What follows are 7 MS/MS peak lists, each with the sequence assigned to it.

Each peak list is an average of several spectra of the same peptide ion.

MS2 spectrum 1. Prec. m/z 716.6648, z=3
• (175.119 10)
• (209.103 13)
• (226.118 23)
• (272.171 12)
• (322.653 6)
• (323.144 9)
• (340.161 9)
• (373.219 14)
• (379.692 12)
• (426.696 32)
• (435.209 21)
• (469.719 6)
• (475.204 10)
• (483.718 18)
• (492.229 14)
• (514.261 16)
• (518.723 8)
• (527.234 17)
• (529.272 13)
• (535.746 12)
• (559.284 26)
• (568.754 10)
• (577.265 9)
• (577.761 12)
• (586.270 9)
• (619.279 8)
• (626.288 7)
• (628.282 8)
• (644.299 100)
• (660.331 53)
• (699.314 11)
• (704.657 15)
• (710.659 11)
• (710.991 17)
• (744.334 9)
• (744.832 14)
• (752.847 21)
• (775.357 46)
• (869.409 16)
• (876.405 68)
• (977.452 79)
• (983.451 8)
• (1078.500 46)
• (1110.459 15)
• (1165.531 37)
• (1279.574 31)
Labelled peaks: 175.12 -> y1 +R, 272.17 -> y2 +P, 373.22 -> y3 +T, 559.28 -> y5 +GE, 660.33 -> y6 +T, 775.36 -> y7 +D, 876.41 -> y8 +T, 977.45 -> y9 +T, 1078.50 -> y10 +T, 1165.53 -> y11 +S, 1279.57 -> y12 +N, 752.85 -> y14²⁺ +PQ, 529.27 -> b4, 644.30 -> b5 +D, 322.65 -> b5²⁺, 869.41 -> b7 +PQ, 435.21 -> b7²⁺, 983.45 -> b8 +N, 492.23 -> b8²⁺, 535.75 -> b9²⁺ +S, 586.27 -> b10²⁺ +T, 744.83 -> b13²⁺ +TTD, 744.33 -> y14-NH3²⁺, 626.29 -> b5-H2O, 426.70 -> b7-NH3²⁺, 483.72 -> b8-NH3²⁺, 527.23 -> b9-NH3²⁺, 577.27 -> b10-H2O²⁺, 577.76 -> b10-NH3²⁺, 628.28 -> b11-NH3²⁺, 710.66 -> p-H2O³⁺, 710.99 -> p-NH3³⁺, 226.12 -> PQ internal, 340.16 -> PQN internal
First choice: REKDDPQNSTTTDTGETPR
Est. probability: 0.99
Could also be: none close
PTMs: none
Elemental formula: C84H138N28O38
Explained intensity: 86%

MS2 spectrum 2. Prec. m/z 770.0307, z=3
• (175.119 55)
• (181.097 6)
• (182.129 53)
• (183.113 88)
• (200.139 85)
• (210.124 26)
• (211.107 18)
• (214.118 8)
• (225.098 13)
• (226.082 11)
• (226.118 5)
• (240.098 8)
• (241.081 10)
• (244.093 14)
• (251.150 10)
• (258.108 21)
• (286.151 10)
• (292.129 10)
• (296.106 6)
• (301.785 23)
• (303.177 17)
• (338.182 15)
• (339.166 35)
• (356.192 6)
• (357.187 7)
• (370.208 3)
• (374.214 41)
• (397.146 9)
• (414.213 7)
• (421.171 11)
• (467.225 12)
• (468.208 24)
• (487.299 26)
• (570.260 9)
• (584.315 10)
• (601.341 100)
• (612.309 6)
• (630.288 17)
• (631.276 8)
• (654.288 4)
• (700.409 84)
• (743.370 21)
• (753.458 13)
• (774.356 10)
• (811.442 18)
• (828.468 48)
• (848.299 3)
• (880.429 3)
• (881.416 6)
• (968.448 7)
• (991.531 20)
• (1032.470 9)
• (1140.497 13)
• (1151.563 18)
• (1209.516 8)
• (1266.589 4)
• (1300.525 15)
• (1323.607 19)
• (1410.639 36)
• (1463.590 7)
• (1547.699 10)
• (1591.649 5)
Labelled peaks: 175.12 -> y1 +R, 303.18 -> y2 +Q, 374.21 -> y3 +A, 487.30 -> y4 +L, 601.34 -> y5 +N, 700.41 -> y6 +V, 828.47 -> y7 +Q, 991.53 -> y8 +Y, 1151.56 -> y9 +C[+57.0215], 1266.59 -> y10 +D, 1323.61 -> y11 +G, 1410.64 -> y12 +S, 1547.70 -> y13 +H, 774.36 -> y13²⁺, 356.19 -> b3 +QVQ, 286.15 -> y2-NH3, 357.19 -> y3-NH3, 584.32 -> y5-NH3, 811.44 -> y7-NH3, 1032.47 -> y17-NH3²⁺, 210.12 -> b2-H2O, 211.11 -> b2-NH3, 338.18 -> b3-H2O, 339.17 -> b3-NH3, 467.23 -> b4-H2O, 468.21 -> b4-NH3, 630.29 -> b5-H2O, 631.28 -> b5-NH3, 743.37 -> b6-H2O, 880.43 -> b7-H2O, 881.42 -> b7-NH3, 968.45 -> b8-NH3, 1140.50 -> b10-NH3, 570.26 -> b10-H2O²⁺, 1300.53 -> b11-NH3, 1463.59 -> b12-NH3, 1591.65 -> b13-NH3, 200.14 -> a2, 214.12 -> VN internal, 225.10 -> HS internal, 240.10 -> QE-H2O internal, 251.15 -> LH internal, 258.11 -> QE internal, 292.13 -> YQ internal, 397.15 -> HSGD internal, 414.21 -> YLH internal, 421.17 -> QEY internal
First choice: QVQEYLHSGDC[+57.0215]YQVNLAQR
Est. probability: 0.99
Could also be: none close
PTMs: carbamidomethylation on C11
Elemental formula: C98H150N30O33S
Explained intensity: 79%

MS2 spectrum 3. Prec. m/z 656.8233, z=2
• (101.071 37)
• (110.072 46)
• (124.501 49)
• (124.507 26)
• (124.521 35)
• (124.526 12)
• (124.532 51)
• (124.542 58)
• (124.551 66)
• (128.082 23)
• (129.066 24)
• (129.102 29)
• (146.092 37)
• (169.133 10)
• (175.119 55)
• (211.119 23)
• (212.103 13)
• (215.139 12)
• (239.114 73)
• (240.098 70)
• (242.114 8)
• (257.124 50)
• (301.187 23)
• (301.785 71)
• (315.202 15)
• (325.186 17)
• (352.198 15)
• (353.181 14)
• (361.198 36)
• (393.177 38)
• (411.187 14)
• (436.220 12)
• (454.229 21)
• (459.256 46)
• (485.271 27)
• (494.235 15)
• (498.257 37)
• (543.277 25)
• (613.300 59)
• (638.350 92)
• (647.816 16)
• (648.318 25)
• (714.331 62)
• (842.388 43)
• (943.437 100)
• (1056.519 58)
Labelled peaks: 175.12 -> y1 +R, 361.20 -> y2 +W, 498.26 -> y3 +H, 714.33 -> y5 +SE, 842.39 -> y6 +Q, 943.44 -> y7 +T, 1056.52 -> y8 +I, 257.12 -> b2 +QQ, 239.11 -> b2-H2O, 240.10 -> b2-NH3, 352.20 -> b3-H2O, 353.18 -> b3-NH3, 454.23 -> b4-NH3, 101.07 -> a1, 647.82 -> p-H2O²⁺, 215.14 -> IT internal, 110.07 -> immonium H, 648.32 -> p-H2O²⁺ 13C
First choice: QQITQSEHWR
Est. probability: 0.99
Could also be: none close
PTMs: none
Elemental formula: C56H85N19O18
Explained intensity: 46%

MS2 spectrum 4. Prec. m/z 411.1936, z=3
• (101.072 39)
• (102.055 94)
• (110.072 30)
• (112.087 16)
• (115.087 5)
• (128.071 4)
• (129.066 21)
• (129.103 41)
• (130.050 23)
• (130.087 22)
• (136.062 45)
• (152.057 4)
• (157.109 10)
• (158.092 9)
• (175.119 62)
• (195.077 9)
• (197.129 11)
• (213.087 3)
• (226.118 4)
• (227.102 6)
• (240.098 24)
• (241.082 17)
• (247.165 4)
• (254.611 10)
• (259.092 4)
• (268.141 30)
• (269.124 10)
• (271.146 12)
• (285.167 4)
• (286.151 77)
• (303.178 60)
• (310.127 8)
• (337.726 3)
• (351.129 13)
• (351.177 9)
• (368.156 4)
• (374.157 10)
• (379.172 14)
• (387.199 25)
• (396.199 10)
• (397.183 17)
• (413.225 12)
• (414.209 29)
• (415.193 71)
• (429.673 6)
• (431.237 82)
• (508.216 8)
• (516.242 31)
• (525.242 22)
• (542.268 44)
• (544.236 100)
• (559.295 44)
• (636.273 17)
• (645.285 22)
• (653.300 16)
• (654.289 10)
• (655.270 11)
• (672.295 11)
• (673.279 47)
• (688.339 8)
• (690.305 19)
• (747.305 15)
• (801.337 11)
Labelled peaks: 175.12 -> y1 +R, 303.18 -> y2 +Q, 431.24 -> y3 +Q, 559.30 -> y4 +Q, 688.34 -> y5 +E, 286.15 -> b2 +RE, 415.19 -> b3 +E, 544.24 -> b4 +E, 673.28 -> b5 +E, 801.34 -> b6 +Q, 157.11 -> y1-H2O, 158.09 -> y1-NH3, 285.17 -> y2-H2O, 413.23 -> y3-H2O, 414.21 -> y3-NH3, 542.27 -> y4-NH3, 268.14 -> b2-H2O, 269.12 -> b2-NH3, 397.18 -> b3-H2O, 655.27 -> b5-H2O, 387.20 -> a3, 516.24 -> a4, 645.29 -> a5, 241.08 -> EE-H2O internal, 259.09 -> EE internal, 101.07 -> immonium Q, 102.06 -> immonium E, 112.09 -> immonium R-NH3
First choice: REEEEQQQR
Est. probability: 0.99
Could also be: none close
PTMs: none
Elemental formula: C47H78N18O21
Explained intensity: 67%

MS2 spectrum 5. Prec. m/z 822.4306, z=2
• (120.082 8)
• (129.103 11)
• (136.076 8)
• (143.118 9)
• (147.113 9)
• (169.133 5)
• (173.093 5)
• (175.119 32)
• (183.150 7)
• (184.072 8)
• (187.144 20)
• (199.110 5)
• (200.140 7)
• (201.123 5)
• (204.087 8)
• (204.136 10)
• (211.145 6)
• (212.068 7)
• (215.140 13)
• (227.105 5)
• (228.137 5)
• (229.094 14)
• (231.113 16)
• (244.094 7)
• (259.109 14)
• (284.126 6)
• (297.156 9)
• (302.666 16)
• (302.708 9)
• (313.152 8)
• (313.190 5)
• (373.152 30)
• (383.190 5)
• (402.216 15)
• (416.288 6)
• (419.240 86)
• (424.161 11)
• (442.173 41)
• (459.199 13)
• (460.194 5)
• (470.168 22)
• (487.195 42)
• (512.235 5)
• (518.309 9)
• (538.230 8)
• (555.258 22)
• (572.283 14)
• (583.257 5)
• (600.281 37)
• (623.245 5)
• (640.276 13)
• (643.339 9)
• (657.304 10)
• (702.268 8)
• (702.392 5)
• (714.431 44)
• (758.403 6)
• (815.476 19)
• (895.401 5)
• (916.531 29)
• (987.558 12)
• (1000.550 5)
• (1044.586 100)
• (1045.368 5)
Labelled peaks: 175.12 -> y1 +R, 419.24 -> y3 +PF, 518.31 -> y4 +V, 714.43 -> y6 +PV, 815.48 -> y7 +T, 916.53 -> y8 +T, 987.56 -> y9 +A, 1044.59 -> y10 +G, 259.11 -> b2 +Q[-17.0265]F, 373.15 -> b3 +N, 487.20 -> b4 +N, 600.28 -> b5 +I, 657.30 -> b6 +G, 402.22 -> y3-NH3, 758.40 -> y14-NH3²⁺, 470.17 -> b4-NH3, 583.26 -> b5-NH3, 640.28 -> b6-NH3, 231.11 -> a2, 459.20 -> a4, 572.28 -> a5, 173.09 -> AT internal, 199.11 -> TP internal, 200.14 -> NI-CO internal, 228.14 -> NI internal, 229.09 -> NN internal, 120.08 -> immonium F, 460.19 -> a4 13C
First choice: Q[-17.0265]FNNIGATTPVVPFR
Est. probability: 0.99
Could also be: none close
PTMs: cyclisation to pyroglutamate on Q1
Elemental formula: C76H114N20O21
Explained intensity: 65%

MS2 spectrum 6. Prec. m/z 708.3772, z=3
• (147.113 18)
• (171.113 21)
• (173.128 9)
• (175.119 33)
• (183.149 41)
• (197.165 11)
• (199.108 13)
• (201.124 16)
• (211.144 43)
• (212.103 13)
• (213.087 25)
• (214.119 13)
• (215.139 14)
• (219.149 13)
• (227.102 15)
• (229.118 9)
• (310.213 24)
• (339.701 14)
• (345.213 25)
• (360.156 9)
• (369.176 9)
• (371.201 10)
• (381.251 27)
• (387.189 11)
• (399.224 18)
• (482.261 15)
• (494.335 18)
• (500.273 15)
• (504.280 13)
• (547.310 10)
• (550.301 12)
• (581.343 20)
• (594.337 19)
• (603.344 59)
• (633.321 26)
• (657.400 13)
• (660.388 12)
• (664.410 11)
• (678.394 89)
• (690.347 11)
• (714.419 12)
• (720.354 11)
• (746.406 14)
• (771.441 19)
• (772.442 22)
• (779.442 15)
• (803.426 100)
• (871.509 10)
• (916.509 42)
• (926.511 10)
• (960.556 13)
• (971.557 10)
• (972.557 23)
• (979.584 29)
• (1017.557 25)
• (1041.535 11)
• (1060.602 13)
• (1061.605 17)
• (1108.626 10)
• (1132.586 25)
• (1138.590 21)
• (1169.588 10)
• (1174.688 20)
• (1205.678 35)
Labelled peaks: 147.11 -> y1 +K, 371.20 -> y3 +SH, 581.34 -> y5 +PL, 678.39 -> y6 +P, 339.70 -> y6²⁺, 779.44 -> y7 +T, 926.51 -> y8 +F, 1041.54 -> y9 +D, 1138.59 -> y10 +P, 211.14 -> b2 +PL, 310.21 -> b3 +V, 381.25 -> b4 +A, 494.34 -> b5 +L, 657.40 -> b6 +Y, 714.42 -> b7 +G, 660.39 -> y6-H2O, 183.15 -> a2, 360.16 -> PDF internal, 369.18 -> PSSP internal
First choice: PLVALYGPSSPDFTPPLSHK
Est. probability: 0.99
Could also be: none close
PTMs: none
Elemental formula: C100H151N23O28
Explained intensity: 32%

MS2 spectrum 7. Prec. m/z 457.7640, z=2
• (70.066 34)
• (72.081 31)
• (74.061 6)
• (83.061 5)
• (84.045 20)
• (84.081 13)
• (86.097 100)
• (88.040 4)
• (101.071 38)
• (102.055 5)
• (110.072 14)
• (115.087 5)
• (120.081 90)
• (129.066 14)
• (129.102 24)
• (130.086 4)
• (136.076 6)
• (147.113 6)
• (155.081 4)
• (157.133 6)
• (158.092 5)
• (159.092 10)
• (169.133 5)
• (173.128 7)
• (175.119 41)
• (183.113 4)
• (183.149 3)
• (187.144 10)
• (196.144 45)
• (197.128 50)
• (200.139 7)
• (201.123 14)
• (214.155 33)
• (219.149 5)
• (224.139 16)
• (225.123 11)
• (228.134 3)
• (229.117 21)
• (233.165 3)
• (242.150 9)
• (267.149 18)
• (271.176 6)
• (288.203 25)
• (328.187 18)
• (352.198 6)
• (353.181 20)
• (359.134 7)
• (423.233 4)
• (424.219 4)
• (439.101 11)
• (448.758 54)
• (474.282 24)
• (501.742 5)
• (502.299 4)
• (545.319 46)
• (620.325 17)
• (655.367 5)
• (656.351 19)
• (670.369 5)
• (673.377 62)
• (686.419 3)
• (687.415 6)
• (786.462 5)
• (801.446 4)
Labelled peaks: 175.12 -> y1 +R, 288.20 -> y2 +L, 474.28 -> y3 +W, 545.32 -> y4 +A, 673.38 -> y5 +Q, 786.46 -> y6 +I, 242.15 -> b2 +QI, 158.09 -> y1-NH3, 271.18 -> y2-NH3, 656.35 -> y5-NH3, 224.14 -> b2-H2O, 225.12 -> b2-NH3, 352.20 -> b3-H2O, 353.18 -> b3-NH3, 423.23 -> b4-H2O, 424.22 -> b4-NH3, 101.07 -> a1, 214.16 -> a2, 448.76 -> p-H2O²⁺, 84.05 -> immonium Q-NH3, 86.10 -> immonium L/I, 159.09 -> immonium W
First choice: QIQAWLR
Est. probability: 0.99
Could also be: none close
PTMs: none
Elemental formula: C42H67N13O10
Explained intensity: 50%

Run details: The origin of the sample is Escherichia coli. Peptides were fragmented with HCD.